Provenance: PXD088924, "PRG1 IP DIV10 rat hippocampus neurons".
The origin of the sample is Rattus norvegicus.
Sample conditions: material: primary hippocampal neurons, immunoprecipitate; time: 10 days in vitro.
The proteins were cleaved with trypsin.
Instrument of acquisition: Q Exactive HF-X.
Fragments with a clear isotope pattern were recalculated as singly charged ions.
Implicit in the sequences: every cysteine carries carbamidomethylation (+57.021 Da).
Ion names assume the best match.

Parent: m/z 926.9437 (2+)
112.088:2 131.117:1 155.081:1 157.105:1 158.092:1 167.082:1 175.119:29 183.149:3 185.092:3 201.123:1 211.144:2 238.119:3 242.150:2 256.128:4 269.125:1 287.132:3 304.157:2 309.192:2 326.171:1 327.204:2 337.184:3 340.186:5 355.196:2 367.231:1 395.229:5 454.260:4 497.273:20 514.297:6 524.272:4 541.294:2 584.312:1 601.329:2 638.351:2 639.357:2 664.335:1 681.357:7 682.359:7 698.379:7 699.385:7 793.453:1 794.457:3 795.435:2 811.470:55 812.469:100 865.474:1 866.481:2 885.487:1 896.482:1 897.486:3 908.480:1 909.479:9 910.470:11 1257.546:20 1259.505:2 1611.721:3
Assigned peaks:
175.119  y(1) +R
1257.546  y(12)
1611.721  y(16)
242.150  b(2) +IQ
497.273  b(5) +PGT
158.092  y(1)-NH3
238.119  PGT-H2O internal
256.128  PGT internal
355.196  PGTV internal
112.088  imm R-NH3
Top hit: IQPGTVPGCNNSMPAGPR, probability 60%
Neutral mass: 1851.873 Da